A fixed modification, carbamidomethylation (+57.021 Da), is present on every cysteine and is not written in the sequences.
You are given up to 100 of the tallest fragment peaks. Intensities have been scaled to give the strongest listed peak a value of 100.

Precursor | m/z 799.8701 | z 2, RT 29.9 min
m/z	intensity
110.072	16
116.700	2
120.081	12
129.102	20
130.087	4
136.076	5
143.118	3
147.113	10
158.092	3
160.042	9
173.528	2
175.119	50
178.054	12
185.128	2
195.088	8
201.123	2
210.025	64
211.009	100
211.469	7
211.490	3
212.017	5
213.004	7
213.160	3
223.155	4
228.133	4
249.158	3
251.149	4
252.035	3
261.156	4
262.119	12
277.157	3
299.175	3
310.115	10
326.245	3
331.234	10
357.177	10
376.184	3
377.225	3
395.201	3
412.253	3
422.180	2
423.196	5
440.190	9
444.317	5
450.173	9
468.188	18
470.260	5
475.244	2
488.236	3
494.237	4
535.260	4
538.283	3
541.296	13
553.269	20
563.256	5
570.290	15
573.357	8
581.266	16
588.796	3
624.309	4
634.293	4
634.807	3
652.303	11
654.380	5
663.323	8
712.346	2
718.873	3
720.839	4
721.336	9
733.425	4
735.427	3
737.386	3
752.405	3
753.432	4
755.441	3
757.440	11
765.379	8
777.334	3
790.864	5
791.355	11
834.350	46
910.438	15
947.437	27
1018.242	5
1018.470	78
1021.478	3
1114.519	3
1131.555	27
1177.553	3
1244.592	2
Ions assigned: 175.119 [y1+ +R]; 777.334 [y6+]; 834.350 [y7+ +G]; 947.437 [y8+ +I]; 1018.470 [y9+ +A]; 1131.555 [y10+ +I]; 634.807 [y11++ +H]; 663.323 [y12++ +G]; 720.839 [y13++ +N[+0.9840]]; 468.188 [b5+]; 581.266 [b6+ +I]; 652.303 [b7+ +A]; 765.379 [b8+ +I]; 158.092 [y1-NH3+]; 1114.519 [y10-NH3+]; 450.173 [b5-H2O+]; 563.256 [b6-H2O+]; 634.293 [b7-H2O+]; 440.190 [a5+]; 553.269 [a6+]; 624.309 [a7+]; 790.864 [precursor-H2O++]; 791.355 [precursor-NH3++]; 310.115 [N[+0.9840]GH internal]; 423.196 [N[+0.9840]GHI internal]; 110.072 [Imm-H]
Interpretation: GTN[+0.9840]GHIAIGCNNVDR
Match confidence: 0.99
Alternative assignments: none close
Chemical formula: C63H103N23O24S
Precursor error: -0.7 ppm
Share of listed intensity explained: 45%
Backbone bonds with an ion: 9 of 14
Precursor neutral mass: 1597.726 Da
Residues whose order the peaks leave open: G1-T2, C10-D14

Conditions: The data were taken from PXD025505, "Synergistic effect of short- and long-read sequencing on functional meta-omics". The sample: organism: human gut metagenome; material: feces; clinical group: healthy; extract: protein fraction from sequential DNA/RNA/protein extraction, in-gel tryptic digest. Digestion enzyme: trypsin. Analysis was carried out on Q Exactive HF.